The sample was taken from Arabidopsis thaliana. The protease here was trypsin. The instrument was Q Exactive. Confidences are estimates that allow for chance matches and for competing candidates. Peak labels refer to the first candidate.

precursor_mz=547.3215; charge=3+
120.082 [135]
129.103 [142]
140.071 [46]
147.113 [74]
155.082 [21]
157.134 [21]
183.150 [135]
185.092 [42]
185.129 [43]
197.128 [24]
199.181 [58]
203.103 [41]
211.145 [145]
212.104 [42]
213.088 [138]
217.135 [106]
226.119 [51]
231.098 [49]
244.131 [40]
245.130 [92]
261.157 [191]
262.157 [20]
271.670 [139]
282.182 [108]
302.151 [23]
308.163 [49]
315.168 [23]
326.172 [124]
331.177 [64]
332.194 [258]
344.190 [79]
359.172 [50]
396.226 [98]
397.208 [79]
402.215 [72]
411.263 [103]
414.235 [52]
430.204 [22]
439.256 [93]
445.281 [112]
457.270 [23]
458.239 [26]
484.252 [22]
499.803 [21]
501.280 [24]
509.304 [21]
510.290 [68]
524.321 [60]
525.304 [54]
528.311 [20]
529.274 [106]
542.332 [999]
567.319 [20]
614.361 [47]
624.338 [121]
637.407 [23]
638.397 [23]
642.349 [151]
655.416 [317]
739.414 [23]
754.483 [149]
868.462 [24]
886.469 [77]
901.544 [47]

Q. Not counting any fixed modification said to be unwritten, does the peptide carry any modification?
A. Nope.

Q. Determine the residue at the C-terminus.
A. K, lysine.

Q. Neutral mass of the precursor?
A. 1638.943 Da = 3 × (m/z − 1.00728).

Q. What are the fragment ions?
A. 120.082 Imm-F, 129.103 y1-H2O, 147.113 y1, 155.082 internal GP, 157.134 internal IA-CO, 183.150 internal LP-CO, 185.129 internal IA, 203.103 a2, 211.145 internal LP, 212.104 internal GGP, 213.088 b2-H2O, 217.135 internal PF-CO, 231.098 b2, 244.131 y2-NH3, 245.130 internal PF, 261.157 y2, 271.670 y5²⁺, 282.182 internal PLA, 302.151 internal GPF, 315.168 y3-NH3, 326.172 b3-H2O, 332.194 y3, 359.172 internal GGPF, 396.226 internal PLAN, 439.256 b4-H2O, 445.281 y4, 457.270 b4, 499.803 y9²⁺, 510.290 b5-H2O, 525.304 y5-NH3, 528.311 b5, 542.332 y5, 567.319 b6-H2O, 624.338 b7-H2O, 638.397 y6-NH3, 642.349 b7, 655.416 y6, 754.483 y7, 868.462 b9-H2O, 886.469 b9, 901.544 y8

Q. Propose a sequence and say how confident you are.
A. ETLIAGGPFVLPLANK
ID confidence: high
Other candidates: -

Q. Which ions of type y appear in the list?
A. y1, y2, y3, y4, y5, y6, y7, y8 and y9.